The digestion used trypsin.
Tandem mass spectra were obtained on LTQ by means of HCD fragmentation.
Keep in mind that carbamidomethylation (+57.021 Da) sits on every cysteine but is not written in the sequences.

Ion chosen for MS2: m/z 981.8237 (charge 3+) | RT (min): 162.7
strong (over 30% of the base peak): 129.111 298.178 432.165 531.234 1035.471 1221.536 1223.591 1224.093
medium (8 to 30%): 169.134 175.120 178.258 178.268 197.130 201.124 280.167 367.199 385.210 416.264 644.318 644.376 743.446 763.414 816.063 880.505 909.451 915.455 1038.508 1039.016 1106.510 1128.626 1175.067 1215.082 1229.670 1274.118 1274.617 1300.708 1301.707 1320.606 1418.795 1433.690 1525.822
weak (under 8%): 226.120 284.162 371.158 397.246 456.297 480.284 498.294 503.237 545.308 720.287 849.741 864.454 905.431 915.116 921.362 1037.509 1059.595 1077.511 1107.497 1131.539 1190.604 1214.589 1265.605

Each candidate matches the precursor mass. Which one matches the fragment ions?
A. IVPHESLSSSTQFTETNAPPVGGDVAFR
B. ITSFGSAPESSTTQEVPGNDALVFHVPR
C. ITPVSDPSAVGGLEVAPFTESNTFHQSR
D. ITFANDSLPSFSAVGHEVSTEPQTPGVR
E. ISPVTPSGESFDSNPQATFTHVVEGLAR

E
Counting the matched b and y ions gives 2 for A, 1 for B, 4 for C, 1 for D and 20 for E.

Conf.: confident, 99%
Fragment assignments: 175.120 -> y1 | 416.264 -> y4 | 545.308 -> y5 | 644.376 -> y6 | 743.446 -> y7 | 880.505 -> y8 | 1128.626 -> y10 | 1229.670 -> y11 | 1300.708 -> y12 | 1525.822 -> y14 | 763.414 -> y14++ | 1038.508 -> y19++ | 1131.539 -> y21++ | 1175.067 -> y22++ | 1223.591 -> y23++ | 1274.118 -> y24++ | 915.116 -> y26+++ | 201.124 -> b2 | 298.178 -> b3 | 397.246 -> b4 | 498.294 -> b5 | 1214.589 -> y23-H2O++ | 1215.082 -> y23-NH3++ | 1265.605 -> y24-NH3++ | 280.167 -> b3-H2O | 480.284 -> b5-H2O | 284.162 -> SPV internal | 371.158 -> PSGE internal | 385.210 -> SPVT internal | 915.455 -> y26+++ isotope | 1039.016 -> y19++ isotope | 1224.093 -> y23++ isotope | 1274.617 -> y24++ isotope | 1301.707 -> y12 isotope